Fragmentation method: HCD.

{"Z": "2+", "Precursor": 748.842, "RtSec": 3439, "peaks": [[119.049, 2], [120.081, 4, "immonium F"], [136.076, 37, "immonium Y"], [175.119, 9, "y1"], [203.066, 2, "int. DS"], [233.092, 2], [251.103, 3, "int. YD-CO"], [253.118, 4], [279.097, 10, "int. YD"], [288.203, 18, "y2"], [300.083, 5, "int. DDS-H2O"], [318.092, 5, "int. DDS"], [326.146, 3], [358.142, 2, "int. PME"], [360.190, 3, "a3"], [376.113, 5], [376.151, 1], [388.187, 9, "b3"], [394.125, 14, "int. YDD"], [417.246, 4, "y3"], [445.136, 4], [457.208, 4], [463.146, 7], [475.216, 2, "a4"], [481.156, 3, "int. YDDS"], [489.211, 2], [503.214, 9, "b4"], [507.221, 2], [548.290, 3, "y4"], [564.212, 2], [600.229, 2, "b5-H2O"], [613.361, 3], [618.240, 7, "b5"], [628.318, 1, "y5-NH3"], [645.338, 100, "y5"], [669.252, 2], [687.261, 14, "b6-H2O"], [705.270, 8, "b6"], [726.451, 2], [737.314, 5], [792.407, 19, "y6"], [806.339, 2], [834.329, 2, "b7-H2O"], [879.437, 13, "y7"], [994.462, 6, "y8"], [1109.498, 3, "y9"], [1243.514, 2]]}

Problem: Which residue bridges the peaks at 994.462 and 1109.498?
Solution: Gap: 115.036 | Match: aspartate (D) | Residue mass: 115.027

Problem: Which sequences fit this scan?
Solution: [Gln->pyro-Glu]-QLYDDSFPMEIR 99%